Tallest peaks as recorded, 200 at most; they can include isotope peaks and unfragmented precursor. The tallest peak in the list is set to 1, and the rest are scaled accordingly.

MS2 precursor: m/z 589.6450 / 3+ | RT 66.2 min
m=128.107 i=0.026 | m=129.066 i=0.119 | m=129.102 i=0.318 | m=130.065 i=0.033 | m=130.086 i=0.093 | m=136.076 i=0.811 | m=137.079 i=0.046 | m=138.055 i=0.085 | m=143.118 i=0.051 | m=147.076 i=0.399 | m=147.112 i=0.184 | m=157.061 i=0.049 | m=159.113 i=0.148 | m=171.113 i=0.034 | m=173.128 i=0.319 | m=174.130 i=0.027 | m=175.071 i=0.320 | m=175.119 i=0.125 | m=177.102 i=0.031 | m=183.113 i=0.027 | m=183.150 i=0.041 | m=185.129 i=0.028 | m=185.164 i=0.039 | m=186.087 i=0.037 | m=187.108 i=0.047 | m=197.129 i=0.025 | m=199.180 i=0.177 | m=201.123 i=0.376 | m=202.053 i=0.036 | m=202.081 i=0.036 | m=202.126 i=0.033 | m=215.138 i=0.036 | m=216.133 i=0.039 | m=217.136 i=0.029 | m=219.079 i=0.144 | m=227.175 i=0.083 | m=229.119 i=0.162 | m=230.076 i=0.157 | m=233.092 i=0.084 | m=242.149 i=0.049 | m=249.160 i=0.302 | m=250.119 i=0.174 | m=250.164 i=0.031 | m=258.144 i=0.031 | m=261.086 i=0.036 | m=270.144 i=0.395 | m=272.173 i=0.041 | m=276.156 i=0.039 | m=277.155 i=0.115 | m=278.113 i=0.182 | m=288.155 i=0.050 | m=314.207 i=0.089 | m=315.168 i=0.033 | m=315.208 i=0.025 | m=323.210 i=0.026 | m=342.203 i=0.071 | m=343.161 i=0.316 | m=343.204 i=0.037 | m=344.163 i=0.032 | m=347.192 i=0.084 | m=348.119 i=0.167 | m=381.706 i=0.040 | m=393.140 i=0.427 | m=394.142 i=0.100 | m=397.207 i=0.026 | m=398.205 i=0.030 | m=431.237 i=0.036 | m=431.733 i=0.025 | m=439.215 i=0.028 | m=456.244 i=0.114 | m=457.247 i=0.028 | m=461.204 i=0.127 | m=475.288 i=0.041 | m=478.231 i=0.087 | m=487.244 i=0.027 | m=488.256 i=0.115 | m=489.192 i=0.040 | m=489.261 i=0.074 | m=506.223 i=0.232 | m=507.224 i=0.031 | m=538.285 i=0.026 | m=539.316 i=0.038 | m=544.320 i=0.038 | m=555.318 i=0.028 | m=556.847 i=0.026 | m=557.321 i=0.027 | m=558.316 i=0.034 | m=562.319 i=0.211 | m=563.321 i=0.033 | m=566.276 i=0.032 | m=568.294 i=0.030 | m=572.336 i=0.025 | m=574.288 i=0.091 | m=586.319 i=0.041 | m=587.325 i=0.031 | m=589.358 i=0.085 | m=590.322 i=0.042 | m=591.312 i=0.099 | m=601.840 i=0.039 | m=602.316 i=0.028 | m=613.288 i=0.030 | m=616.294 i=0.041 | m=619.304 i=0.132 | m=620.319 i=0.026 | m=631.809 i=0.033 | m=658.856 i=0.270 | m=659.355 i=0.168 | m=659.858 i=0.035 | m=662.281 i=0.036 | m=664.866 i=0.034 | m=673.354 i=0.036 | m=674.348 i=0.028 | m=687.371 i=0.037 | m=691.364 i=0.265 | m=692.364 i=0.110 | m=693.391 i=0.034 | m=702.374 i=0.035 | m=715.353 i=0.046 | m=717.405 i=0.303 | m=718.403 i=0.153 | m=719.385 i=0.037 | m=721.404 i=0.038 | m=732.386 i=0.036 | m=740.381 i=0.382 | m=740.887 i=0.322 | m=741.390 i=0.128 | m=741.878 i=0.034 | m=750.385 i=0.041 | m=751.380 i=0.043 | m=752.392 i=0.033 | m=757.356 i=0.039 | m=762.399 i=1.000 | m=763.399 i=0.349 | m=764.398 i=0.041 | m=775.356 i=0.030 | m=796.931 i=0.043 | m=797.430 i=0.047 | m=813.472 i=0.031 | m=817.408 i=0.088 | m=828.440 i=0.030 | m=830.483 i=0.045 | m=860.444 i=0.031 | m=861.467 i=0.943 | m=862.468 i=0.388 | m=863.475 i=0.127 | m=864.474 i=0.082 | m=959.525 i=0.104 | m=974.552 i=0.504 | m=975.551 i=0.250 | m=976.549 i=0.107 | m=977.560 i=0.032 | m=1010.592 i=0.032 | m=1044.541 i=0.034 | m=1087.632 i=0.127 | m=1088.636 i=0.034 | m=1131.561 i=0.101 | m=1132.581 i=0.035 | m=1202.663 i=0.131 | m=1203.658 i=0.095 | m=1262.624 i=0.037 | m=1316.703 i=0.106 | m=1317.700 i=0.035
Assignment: SSLYNDLLVAESKAEK
Certainty: firm, 99%
Theoretical neutral mass: 1765.9098 Da | Error: +1.9 ppm | Intensity explained: 68% | Cleavages seen: 14 of 15 | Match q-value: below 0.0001 | Measured neutral mass: 1765.913 Da | Order not shown by the fragments: none
Peaks accounted for:
129.102,y1-H2O
130.086,y1-NH3
136.076,imm. Y
137.079,imm. Y isotope
143.118,int(VA-CO)
147.076,a2
147.112,y1
157.061,b2-H2O
171.113,int(VA)
175.071,b2
199.180,int(LL-CO)
202.081,int(ND-CO)
216.133,int(SK)
227.175,int(LL)
229.119,int(DL)
230.076,int(ND)
249.160,int(LY-CO)
250.119,int(YN-CO)
250.164,int(LY-CO) isotope
258.144,y2-H2O
270.144,b3-H2O
276.156,y2
277.155,int(LY)
278.113,int(YN)
288.155,b3
342.203,int(DLL)
343.161,int(NDL)
343.204,int(DLL) isotope
344.163,int(NDL) isotope
347.192,y3
381.706,y7++
393.140,int(YND)
394.142,int(YND) isotope
431.237,y8++
456.244,int(NDLL)
457.247,int(NDLL) isotope
475.288,y4
478.231,int(SLYN)
506.223,int(LYND)
507.224,int(LYND) isotope
544.320,y10++
562.319,y5
563.321,y5 isotope
601.840,y11++
658.856,y12++
659.355,y12++ isotope
659.858,y12++ 2nd isotope
662.281,b6-H2O
673.354,y6-H2O
691.364,y6
692.364,y6 isotope
740.381,y13++
740.887,y13++ isotope
741.390,y13++ 2nd isotope
762.399,y7
763.399,y7 isotope
764.398,y7 2nd isotope
775.356,b7-H2O
796.931,y14++
797.430,y14++ isotope
861.467,y8
862.468,y8 isotope
974.552,y9
975.551,y9 isotope
1087.632,y10
1088.636,y10 isotope
1202.663,y11
1203.658,y11 isotope
1316.703,y12
1317.700,y12 isotope
Likely co-fragmented peptide: SIIIYVPM[Oxidation]PK, charge 2, m/z 588.84; its peaks: b2 201.123, b3 314.207, y4 488.256, y5 587.325, y6 750.385, y7 863.475, y8 976.549

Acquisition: The origin of the sample is Nasonia vitripennis. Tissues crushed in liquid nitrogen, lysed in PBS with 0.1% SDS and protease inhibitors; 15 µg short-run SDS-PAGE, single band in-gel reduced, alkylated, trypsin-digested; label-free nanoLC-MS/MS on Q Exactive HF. Proteins were proteolysed with trypsin. Measurements were performed with Q Exactive HF as the instrument.